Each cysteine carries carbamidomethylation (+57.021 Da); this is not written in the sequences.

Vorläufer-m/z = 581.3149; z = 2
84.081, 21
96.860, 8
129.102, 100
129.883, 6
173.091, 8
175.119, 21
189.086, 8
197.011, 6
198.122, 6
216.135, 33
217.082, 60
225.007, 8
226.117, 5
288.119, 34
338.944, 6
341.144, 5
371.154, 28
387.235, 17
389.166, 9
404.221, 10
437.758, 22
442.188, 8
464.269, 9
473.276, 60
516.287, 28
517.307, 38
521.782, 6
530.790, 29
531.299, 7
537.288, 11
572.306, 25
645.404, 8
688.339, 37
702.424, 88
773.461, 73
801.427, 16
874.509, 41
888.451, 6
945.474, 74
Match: TDATAGKLQTR [almost certain]
Chemical formula: C47H84N16O18; Monoisotopic mass: 1160.6149 Da; Mass error: +0.3 ppm; Matched intensity: 63%; Bonds covered: 9 of 10; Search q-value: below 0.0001
Peak assignments: 84.081 imm(K-NH3) | 173.091 int. AT | 175.119 y1 | 189.086 a2 | 217.082 b2 | 288.119 b3 | 371.154 b4-H2O | 387.235 y7++ | 389.166 b4 | 404.221 y3 | 437.758 y8++ | 442.188 b5-H2O | 464.269 y9-H2O++ | 473.276 y9++ | 517.307 y4 | 521.782 y10-H2O++ | 530.790 y10++ | 572.306 prec-H2O++ | 645.404 y5 | 702.424 y6 | 773.461 y7 | 874.509 y8

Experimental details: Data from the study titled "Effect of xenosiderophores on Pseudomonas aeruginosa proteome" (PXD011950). The sample comes from Pseudomonas aeruginosa PAO1. The sample: strain: PAO1; material: cell lysate; medium: iron-starvation medium. Cleavage enzyme: trypsin. The measurements were made on Q Exactive.